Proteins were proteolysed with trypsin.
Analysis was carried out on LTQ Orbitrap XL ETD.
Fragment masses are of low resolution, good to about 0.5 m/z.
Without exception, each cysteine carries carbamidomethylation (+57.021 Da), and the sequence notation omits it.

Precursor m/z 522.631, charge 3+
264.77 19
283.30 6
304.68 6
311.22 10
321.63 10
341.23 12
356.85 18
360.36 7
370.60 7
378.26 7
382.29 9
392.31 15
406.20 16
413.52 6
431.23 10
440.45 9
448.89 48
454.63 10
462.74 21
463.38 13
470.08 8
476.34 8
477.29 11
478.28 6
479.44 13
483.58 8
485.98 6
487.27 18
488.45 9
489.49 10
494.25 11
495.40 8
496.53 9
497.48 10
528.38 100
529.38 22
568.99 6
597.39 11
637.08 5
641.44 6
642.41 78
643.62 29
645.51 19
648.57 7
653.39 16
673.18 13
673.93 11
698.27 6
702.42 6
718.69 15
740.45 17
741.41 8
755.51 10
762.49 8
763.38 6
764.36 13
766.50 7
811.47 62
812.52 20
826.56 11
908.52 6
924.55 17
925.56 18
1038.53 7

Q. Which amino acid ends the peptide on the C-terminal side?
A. Lysine [K].

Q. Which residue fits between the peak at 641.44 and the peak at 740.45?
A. Spacing 99.01 -> valine (V), residue mass 99.07.

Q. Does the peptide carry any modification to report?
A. No modifications to list.

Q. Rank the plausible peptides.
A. LYNHIVAINPAAAAK, probability 99%

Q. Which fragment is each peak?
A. b4^2+ or y6^2+ (264.77) | y7^2+ or b5^2+ (321.63) | y4 (360.36) | y8^2+ (378.26) | b7^2+ (406.20) | y5 (431.23) | b8^2+ (462.74) | y6 (528.38) | y6 isotope (529.38) | b5 (641.44) | y7 (642.41) | y13^2+ (645.51) | b6 (740.45) | b6 isotope (741.41) | y8 (755.51) | b7 (811.47) | b7 isotope (812.52) | y9 (826.56) | y10-17 (908.52) | b8 (924.55) | y10 (925.56)

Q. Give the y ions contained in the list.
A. y4, y5, y6, y7, y8, y9, y10 and y13.

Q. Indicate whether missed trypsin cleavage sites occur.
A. Zero.

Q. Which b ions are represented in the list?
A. b5, b6, b7 and b8.